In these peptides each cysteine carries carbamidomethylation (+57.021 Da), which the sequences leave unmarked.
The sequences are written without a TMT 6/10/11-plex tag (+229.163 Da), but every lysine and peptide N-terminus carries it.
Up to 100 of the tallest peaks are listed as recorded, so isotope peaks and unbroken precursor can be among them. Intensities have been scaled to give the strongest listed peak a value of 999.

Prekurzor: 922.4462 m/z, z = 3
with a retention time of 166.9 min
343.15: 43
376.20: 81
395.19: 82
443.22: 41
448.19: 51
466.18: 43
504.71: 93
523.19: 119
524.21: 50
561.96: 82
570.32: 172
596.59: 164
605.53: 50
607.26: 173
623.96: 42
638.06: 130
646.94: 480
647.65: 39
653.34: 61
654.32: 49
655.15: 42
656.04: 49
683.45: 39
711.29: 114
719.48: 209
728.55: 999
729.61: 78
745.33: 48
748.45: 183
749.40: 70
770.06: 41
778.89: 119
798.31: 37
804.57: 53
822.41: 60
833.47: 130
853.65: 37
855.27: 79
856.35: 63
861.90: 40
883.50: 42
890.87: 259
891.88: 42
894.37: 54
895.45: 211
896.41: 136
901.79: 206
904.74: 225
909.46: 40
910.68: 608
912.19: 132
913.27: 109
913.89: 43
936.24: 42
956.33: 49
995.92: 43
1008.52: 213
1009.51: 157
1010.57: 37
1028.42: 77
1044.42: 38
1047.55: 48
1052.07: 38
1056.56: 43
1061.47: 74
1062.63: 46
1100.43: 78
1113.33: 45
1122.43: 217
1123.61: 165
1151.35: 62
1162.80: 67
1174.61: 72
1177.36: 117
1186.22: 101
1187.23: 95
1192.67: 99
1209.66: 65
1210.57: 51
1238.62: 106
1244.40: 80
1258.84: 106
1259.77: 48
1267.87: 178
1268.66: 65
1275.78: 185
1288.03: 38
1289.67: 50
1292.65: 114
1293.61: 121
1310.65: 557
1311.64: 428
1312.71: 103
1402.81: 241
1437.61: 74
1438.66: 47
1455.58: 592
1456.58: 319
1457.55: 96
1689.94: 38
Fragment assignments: y4 (466.18), y5 +G (523.19), y7 +GM (711.29), y8 +S (798.31), y9 +G (855.27), y10 +G (912.19), y12 +GM (1100.43), y14 +GS (1244.40), y17 +PGG (1455.58), y17++ (728.55), y18++ +T (778.89), y19++ +S (822.41), b4 (748.45), b5 +F (895.45), b6 +L (1008.52), b6++ (504.71), b7++ +N (561.96), b8 +S (1209.66), b9 +T (1310.65), b14++ (833.47), b15++ +G (861.90), b20++ (1056.56), y10-H2O (894.37), y17-H2O++ (719.48), b8-NH3 (1192.67), b9-H2O (1292.65), b9-NH3 (1293.61), b20-H2O++ (1047.55), a3 (607.26), y5 M+1 (524.21), b4 M+1 (749.40), b5 M+1 (896.41), b8 M+1 (1210.57), b9 M+1 (1311.64), y17 M+1 (1456.58)
Suggested sequence: YIELFLNSTPGGGSGMGGSGMGGYGR(me) [0.60]

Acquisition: Derived from Homo sapiens. Digest: trypsin. The instrument in this experiment was Orbitrap Fusion; ions were fragmented by CID. Fragments were measured at unit resolution, so match them within 0.5 m/z.